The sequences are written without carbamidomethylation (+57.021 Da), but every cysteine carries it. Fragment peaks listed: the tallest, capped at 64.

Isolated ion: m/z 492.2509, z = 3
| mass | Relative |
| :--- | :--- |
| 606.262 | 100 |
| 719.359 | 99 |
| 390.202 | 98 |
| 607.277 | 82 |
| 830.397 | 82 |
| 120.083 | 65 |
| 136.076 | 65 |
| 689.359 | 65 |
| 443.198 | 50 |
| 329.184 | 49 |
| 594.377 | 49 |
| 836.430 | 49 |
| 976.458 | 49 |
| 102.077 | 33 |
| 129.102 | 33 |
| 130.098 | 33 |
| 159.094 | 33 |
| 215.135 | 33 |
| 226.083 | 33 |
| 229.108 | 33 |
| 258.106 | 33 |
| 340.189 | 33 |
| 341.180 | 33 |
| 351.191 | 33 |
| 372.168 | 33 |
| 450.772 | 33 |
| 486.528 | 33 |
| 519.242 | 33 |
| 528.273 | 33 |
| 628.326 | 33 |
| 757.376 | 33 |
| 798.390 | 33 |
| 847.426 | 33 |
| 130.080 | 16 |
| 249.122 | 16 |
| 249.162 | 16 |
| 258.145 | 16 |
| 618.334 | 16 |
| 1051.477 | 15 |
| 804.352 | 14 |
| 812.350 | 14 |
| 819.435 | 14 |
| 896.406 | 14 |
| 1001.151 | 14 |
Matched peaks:
129.102: y1-H2O
258.145: b3
329.184: b4
390.202: y3
519.242: y4
606.262: y5
628.326: b7
719.359: y6
830.397: y7-NH3
847.426: y7
976.458: y8
Leading candidate: SAVAGLEQISENEK
Reliability: 99%
Runners-up: none
Mods: none
Elemental formula: C61H103N17O25
Precursor error: -0.2 ppm
Share of listed intensity explained: 36%
Bond coverage: 8 of 13
Species: Cicer arietinum

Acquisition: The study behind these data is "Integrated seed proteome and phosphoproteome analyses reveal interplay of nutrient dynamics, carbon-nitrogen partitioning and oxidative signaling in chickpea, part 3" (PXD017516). Sample species: Cicer arietinum. Phosphoproteome study of chickpea seeds across three sequential developmental phases (nutrient synthesis, accumulation and utilization), spanning the photoheterotrophic developing seed to mature and germinating seeds. TiO2-enriched phosphopeptides from each phase were analysed in triplicate. Conditions of this sample: material: seed; extract: TiO2 phosphopeptide enrichment. The protease used was trypsin. The measurements were made on TripleTOF 6600.